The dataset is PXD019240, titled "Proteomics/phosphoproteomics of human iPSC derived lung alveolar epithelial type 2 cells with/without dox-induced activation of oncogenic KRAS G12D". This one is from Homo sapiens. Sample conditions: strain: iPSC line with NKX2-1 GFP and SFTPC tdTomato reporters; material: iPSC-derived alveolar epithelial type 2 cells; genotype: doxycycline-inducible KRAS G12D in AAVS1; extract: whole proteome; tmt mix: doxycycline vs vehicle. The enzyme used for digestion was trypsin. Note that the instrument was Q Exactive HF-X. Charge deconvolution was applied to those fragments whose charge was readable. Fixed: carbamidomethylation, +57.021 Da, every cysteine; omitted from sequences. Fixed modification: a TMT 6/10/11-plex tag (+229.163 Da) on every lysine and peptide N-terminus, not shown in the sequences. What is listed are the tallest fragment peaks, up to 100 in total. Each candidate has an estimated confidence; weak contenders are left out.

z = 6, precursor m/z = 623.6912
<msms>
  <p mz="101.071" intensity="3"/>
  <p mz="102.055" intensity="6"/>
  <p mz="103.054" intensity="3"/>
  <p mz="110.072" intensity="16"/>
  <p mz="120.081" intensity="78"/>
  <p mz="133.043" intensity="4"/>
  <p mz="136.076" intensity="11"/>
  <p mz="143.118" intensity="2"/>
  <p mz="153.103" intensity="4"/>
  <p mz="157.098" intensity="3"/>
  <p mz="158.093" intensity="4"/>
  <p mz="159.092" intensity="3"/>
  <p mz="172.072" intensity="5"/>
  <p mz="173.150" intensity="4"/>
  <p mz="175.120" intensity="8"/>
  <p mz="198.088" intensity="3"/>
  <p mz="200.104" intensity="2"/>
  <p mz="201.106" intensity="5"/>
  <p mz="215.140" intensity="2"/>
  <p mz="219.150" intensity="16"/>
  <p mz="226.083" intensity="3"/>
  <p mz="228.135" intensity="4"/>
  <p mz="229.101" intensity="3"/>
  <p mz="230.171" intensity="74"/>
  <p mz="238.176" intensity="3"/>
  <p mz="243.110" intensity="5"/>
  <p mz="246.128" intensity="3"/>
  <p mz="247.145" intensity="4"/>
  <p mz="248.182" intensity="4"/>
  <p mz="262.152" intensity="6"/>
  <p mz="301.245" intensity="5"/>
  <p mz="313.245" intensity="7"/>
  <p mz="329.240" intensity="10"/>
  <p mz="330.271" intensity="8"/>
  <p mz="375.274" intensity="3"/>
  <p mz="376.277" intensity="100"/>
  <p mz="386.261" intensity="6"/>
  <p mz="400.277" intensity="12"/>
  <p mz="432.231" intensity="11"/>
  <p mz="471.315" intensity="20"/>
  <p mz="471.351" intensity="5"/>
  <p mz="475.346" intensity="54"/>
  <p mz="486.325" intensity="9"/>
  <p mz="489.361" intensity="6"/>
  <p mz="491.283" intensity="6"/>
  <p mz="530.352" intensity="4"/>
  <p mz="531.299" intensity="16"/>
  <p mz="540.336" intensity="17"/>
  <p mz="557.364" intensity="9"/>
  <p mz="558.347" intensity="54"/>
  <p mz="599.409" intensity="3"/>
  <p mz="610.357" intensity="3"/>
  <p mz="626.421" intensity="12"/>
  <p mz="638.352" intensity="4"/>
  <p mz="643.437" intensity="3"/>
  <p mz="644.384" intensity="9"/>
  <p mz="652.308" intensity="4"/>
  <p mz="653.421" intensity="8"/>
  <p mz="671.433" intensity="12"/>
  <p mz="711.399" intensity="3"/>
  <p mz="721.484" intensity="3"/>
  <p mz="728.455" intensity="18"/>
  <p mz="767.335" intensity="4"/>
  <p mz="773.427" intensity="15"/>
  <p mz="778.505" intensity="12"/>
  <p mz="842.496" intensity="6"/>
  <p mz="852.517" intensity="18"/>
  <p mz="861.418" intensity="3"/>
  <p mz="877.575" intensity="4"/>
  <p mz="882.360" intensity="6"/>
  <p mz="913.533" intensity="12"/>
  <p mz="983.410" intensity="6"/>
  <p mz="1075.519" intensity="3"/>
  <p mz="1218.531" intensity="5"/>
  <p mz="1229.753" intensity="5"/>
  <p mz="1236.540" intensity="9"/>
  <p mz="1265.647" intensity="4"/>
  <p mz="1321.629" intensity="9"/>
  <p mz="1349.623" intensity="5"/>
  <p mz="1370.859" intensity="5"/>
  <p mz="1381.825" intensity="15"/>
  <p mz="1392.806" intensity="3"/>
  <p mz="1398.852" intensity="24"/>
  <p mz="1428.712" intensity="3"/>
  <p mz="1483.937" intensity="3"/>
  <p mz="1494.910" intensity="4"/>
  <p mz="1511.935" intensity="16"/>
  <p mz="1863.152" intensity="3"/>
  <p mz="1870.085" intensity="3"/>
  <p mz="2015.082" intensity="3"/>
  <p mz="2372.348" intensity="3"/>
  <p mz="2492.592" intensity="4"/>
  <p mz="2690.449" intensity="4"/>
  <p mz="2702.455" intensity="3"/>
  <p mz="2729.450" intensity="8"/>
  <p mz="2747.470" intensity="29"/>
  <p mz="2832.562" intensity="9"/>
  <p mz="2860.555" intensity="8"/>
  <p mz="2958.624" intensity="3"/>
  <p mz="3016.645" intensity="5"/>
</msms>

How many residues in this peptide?
It has 27 residues.

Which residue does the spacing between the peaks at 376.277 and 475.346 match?
The observed gap, 99.069, agrees with the residue mass of valine (V), 99.068.

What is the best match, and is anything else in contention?
VAASIGNAQKLPMCDKCGTGIVGVFVK
Estimated probability: 0.99
Other contenders: none in contention

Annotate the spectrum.
376.28 = y1; 475.35 = y2; 238.18 = y2^2; 721.48 = y4; 778.51 = y5; 877.58 = y6; 329.24 = b1; 400.28 = b2; 471.32 = b3; 558.35 = b4; 671.43 = b5; 728.46 = b6; 842.50 = b7; 913.53 = b8; 1398.85 = b10; 1511.94 = b11; 2015.08 = b15; 2372.35 = b16; 2690.45 = b19; 2747.47 = b20; 2860.56 = b21; 3016.65 = b23; 540.34 = b4-H2O; 653.42 = b5-H2O; 1381.83 = b10-NH3; 1494.91 = b11-NH3; 2729.45 = b20-H2O; 301.25 = a1; 530.35 = a4; 643.44 = a5; 1370.86 = a10; 1483.94 = a11; 2832.56 = a21; 157.10 = internal VG; 172.07 = internal GN; 200.10 = internal AQ; 201.11 = internal PM-CO; 219.15 = internal VF-CO; 229.10 = internal PM; 243.11 = internal GNA; 247.15 = internal VF; 471.35 = internal KL; 486.33 = internal QK; 557.36 = internal AQK; 599.41 = internal QKL; 861.42 = internal PMCDK; 101.07 = imm. Q; 120.08 = imm. F; 133.04 = imm. C(cam); 230.17 = cleaved tag

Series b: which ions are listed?
b1, b2, b3, b4, b5, b6, b7, b8, b10, b11, b15, b16, b19, b20, b21 and b23.